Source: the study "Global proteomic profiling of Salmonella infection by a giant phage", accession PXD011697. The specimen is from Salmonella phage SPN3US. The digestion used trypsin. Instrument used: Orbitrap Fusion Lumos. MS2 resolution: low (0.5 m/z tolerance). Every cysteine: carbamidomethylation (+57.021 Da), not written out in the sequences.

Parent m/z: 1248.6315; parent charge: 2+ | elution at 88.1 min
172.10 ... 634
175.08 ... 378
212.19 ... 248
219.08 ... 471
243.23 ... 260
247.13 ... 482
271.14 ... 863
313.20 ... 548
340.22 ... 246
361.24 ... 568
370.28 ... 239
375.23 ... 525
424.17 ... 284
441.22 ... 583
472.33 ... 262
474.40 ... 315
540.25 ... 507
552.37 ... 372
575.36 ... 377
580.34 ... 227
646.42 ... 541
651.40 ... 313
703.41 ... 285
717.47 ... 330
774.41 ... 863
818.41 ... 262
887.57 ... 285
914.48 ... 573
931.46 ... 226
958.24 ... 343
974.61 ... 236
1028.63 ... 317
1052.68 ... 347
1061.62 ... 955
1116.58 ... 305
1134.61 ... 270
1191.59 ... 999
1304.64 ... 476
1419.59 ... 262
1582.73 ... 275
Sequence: FVQPNTQVYDLGCSLGAATLSVR
Assignment confidence: 99%
PTMs: only the fixed ones | Elemental formula: C109H174N30O35S | Calculated monoisotopic mass: 2495.2479 Da | Precursor mass error: +0.2 ppm | Bonds covered: 17 of 22 | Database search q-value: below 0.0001 | Measured neutral mass: 2495.248 Da | Stretches of unproven order: F1-V2, N5-V8, S21-V22
Identified fragments:
175.08: y1
219.08: a2
247.13: b2
361.24: y3
375.23: b3
472.33: b4
474.40: y4
575.36: y5
646.42: y6
717.47: y7
774.41: y8
887.57: y9
914.48: b8
974.61: y10
1061.62: y20++
1134.61: y11
1191.59: y12
1304.64: y13
1419.59: y14
1582.73: y15